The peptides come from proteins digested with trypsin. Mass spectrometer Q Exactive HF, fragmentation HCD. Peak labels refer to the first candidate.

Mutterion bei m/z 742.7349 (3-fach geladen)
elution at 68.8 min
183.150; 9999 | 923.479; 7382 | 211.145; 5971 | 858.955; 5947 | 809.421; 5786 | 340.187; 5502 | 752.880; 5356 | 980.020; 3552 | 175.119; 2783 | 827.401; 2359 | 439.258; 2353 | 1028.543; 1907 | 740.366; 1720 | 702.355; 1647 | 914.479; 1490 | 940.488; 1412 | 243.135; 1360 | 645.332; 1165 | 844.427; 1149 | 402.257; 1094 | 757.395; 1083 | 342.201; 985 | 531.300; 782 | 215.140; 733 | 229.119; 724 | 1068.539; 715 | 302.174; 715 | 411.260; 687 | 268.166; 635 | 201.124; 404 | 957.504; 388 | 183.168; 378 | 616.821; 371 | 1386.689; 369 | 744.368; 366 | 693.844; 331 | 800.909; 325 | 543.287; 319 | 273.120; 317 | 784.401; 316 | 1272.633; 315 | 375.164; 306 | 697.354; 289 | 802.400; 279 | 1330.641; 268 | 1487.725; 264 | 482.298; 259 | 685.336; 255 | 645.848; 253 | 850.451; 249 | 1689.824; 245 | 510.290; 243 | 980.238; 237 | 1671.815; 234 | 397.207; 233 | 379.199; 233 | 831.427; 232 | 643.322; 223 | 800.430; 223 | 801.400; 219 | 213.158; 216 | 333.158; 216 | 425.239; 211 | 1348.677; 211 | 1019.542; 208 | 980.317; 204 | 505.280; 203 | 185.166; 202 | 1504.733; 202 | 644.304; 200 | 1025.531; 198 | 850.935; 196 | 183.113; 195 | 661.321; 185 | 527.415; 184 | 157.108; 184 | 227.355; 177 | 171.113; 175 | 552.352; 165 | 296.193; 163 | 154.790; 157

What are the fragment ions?
157.108 y1-H2O, 171.113 b2, 175.119 y1, 183.113 int IS-H2O, 183.150 int LP-CO, 185.166 int VI-CO, 201.124 int IS, 211.145 int LP, 213.158 int VI, 215.140 int IT, 229.119 int EV, 243.135 int LE, 268.166 b3, 273.120 int TNG, 333.158 int GFQ, 340.187 int PLE, 342.201 int LEV, 379.199 y6 2+, 402.257 y3, 439.258 int PLEV, 482.298 a5, 510.290 b5, 531.300 y4, 543.287 y9 2+, 616.821 y10 2+, 643.322 y5-NH3, 645.332 y11 2+, 693.844 y12-NH3 2+, 702.355 y12 2+, 740.366 y6-NH3, 744.368 y13-NH3 2+, 752.880 y13 2+, 757.395 y6, 800.909 y14-NH3 2+, 809.421 y14 2+, 827.401 y7-NH3, 844.427 y7, 850.451 y15-NH3 2+, 858.955 y15 2+, 914.479 y16-H2O 2+, 923.479 y16 2+, 940.488 y8-NH3, 957.504 y8, 980.020 y17 2+, 1019.542 y18-H2O 2+, 1028.543 y18 2+, 1068.539 y9-NH3, 1272.633 y11-NH3, 1386.689 y12-NH3, 1487.725 y13-NH3

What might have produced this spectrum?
{"GLPLEVITNGFQISPEEARR": 0.99}

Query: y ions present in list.
y1, y3, y4, y6, y7, y8, y9, y10, y11, y12, y13, y14, y15, y16, y17 and y18.

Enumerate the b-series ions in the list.
b2, b3 and b5.

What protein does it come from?
12S seed storage protein CRA1 (CRA1, P15455), residues 426 to 445 (shared; other genes: 5).

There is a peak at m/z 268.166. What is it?
The ion b3 gives the peak at m/z 268.166; it corresponds to the first 3 residues (GLP), charge 1+.